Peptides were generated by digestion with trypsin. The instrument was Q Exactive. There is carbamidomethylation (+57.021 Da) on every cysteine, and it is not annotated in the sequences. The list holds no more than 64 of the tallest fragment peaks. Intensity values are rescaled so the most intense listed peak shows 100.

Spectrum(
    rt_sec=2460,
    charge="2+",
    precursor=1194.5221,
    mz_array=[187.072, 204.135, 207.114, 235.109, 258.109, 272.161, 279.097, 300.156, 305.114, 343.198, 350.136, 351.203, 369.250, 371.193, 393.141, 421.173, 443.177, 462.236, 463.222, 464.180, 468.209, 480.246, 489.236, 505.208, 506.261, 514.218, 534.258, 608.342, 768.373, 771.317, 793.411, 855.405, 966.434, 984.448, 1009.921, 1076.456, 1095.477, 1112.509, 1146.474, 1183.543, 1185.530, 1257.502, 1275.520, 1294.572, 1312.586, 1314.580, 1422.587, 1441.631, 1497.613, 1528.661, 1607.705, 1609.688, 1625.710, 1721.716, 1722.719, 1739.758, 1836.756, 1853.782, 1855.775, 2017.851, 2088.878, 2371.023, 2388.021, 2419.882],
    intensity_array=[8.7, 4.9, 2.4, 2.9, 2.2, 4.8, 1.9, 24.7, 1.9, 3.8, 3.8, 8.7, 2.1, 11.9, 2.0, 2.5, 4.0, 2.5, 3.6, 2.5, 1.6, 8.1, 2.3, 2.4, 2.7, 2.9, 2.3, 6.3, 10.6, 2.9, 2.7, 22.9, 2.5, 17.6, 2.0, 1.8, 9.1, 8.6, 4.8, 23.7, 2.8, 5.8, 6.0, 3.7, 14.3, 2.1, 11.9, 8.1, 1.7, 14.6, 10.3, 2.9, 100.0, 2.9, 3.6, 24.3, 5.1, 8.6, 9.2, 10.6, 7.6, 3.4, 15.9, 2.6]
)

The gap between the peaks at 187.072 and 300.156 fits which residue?
The two peaks differ by 113.084; this matches leucine or isoleucine (L/I), residue mass 113.084.

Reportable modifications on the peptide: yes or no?
No, there is none to report.

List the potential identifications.
* GEIAYDNPSEEAQESCKEFGK: high

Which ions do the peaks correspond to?
b2 187.072, y2 204.135, int(AY-CO) 207.114, int(AY) 235.109, int(QE) 258.109, a3 272.161, int(YD) 279.097, b3 300.156, a4 343.198, int(AYD) 350.136, y3 351.203, b4 371.193, int(YDN) 393.141, int(PSEE) 443.177, y4-H2O 462.236, y4-NH3 463.222, int(AYDN) 464.180, y4 480.246, int(ESCK) 505.208, a5 506.261, int(PSEEA) 514.218, b5 534.258, y5 608.342, y6 768.373, y7 855.405, y8-H2O 966.434, y8 984.448, b10 1076.456, y9-NH3 1095.477, y9 1112.509, y10 1183.543, y11-H2O 1294.572, y11 1312.586, y12 1441.631, y13 1528.661, y14-H2O 1607.705, y14 1625.710, y15-NH3 1722.719, y15 1739.758, y17 2017.851, y18 2088.878, prec 2388.021